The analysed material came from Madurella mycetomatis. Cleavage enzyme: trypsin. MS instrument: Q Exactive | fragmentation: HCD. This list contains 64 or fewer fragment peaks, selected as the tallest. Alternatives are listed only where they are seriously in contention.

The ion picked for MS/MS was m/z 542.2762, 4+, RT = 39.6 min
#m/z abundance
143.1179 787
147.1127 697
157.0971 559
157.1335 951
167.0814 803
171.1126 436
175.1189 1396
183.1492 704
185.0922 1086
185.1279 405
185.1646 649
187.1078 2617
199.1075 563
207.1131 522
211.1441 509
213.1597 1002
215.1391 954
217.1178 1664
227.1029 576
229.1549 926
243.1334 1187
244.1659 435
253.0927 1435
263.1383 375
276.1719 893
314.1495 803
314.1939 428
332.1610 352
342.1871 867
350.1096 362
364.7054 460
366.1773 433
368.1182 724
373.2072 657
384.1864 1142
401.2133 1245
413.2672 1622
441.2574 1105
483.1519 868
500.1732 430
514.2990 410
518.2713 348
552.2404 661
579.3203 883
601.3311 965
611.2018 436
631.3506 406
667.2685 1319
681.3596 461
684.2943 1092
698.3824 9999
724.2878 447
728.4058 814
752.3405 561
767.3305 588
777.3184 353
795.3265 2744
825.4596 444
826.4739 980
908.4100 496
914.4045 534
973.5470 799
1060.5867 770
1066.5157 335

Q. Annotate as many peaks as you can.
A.
698.38	y6+
795.33	b7+
253.09	int(DH)
175.12	y1+
667.27	b6+
401.21	y3+
384.19	y3-NH3+
185.09	int(PS)
826.47	y7+
601.33	y5+
215.14	int(LT)
157.13	a2+
276.17	int(FK)
579.32	y10++
167.08	int(PS-H2O)
314.15	int(PSF-H2O)
973.55	y8+
1060.59	y9+
368.12	int(DHD)
183.15	int(LP-CO)
552.24	b5+
767.33	a7+
227.10	int(PE)
199.11	int(TP)
157.10	int(PS-CO)
211.14	int(LP)
908.41	b8+
681.36	y6-NH3+
171.11	int(TP-CO)
366.18	int(LDH)
514.30	y4+
185.13	b2+
777.32	b7-H2O+
332.16	int(PSF)

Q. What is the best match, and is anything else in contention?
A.
1) ALDHDDQLTPSFKPSLPER (99%)

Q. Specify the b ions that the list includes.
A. b2, b5, b6, b7 and b8.